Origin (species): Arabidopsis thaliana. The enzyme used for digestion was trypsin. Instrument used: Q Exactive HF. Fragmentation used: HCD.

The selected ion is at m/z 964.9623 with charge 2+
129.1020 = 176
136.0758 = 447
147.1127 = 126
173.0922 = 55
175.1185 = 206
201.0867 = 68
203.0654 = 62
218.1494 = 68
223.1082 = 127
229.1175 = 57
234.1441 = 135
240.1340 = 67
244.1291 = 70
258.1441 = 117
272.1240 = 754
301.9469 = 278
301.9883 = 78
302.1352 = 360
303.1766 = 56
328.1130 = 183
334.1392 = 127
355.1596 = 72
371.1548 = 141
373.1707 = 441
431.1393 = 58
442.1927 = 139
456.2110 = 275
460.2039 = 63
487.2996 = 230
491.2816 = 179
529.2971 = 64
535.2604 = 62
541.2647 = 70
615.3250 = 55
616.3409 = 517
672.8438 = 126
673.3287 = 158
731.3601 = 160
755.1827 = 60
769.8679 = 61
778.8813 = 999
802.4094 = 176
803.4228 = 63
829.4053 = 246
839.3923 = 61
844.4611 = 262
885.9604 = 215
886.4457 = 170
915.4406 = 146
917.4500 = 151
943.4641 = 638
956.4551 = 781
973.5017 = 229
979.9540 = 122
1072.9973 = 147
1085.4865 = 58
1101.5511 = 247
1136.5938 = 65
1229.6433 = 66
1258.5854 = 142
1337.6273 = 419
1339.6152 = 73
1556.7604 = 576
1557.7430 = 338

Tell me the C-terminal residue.
Arginine, R.

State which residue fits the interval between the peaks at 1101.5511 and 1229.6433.
With a residue mass of 128.0950, lysine (K) matches the gap of 128.0922.

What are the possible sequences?
* (+43.01)-DITPDDKQELDEALQR (prob. 0.85)

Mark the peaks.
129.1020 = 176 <unassigned>
136.0758 = 447 <unassigned>
147.1127 = 126 <unassigned>
173.0922 = 55 <internal-EA-CO>
175.1185 = 206 <y1>
201.0867 = 68 <internal-EA>
203.0654 = 62 <unassigned>
218.1494 = 68 <unassigned>
223.1082 = 127 <unassigned>
229.1175 = 57 <internal-LD>
234.1441 = 135 <unassigned>
240.1340 = 67 <unassigned>
244.1291 = 70 <a2>
258.1441 = 117 <unassigned>
272.1240 = 754 <b2>
301.9469 = 278 <unassigned>
301.9883 = 78 <unassigned>
302.1352 = 360 <unassigned>
303.1766 = 56 <y2>
328.1130 = 183 <internal-PDD>
334.1392 = 127 <unassigned>
355.1596 = 72 <b3-H2O>
371.1548 = 141 <unassigned>
373.1707 = 441 <b3>
431.1393 = 58 <unassigned>
442.1927 = 139 <unassigned>
456.2110 = 275 <internal-PDDK>
460.2039 = 63 <unassigned>
487.2996 = 230 <y4>
491.2816 = 179 <unassigned>
529.2971 = 64 <unassigned>
535.2604 = 62 <unassigned>
541.2647 = 70 <unassigned>
615.3250 = 55 <y10++>
616.3409 = 517 <y5>
672.8438 = 126 <y11++>
673.3287 = 158 <unassigned>
731.3601 = 160 <y6>
755.1827 = 60 <unassigned>
769.8679 = 61 <y13-H2O++>
778.8813 = 999 <y13++>
802.4094 = 176 <unassigned>
803.4228 = 63 <unassigned>
829.4053 = 246 <y14++>
839.3923 = 61 <unassigned>
844.4611 = 262 <y7>
885.9604 = 215 <y15++>
886.4457 = 170 <unassigned>
915.4406 = 146 <unassigned>
917.4500 = 151 <unassigned>
943.4641 = 638 <unassigned>
956.4551 = 781 <parent-NH3++>
973.5017 = 229 <y8>
979.9540 = 122 <unassigned>
1072.9973 = 147 <unassigned>
1085.4865 = 58 <b9>
1101.5511 = 247 <y9>
1136.5938 = 65 <unassigned>
1229.6433 = 66 <y10>
1258.5854 = 142 <unassigned>
1337.6273 = 419 <unassigned>
1339.6152 = 73 <unassigned>
1556.7604 = 576 <y13>
1557.7430 = 338 <unassigned>

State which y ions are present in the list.
y1, y2, y4, y5, y6, y7, y8, y9, y10, y11, y13, y14 and y15.

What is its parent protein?
Phosphoenolpyruvate carboxylase 2 (PPC2, Q5GM68), residues 199 to 214; number of other genes with the same peptide: 4.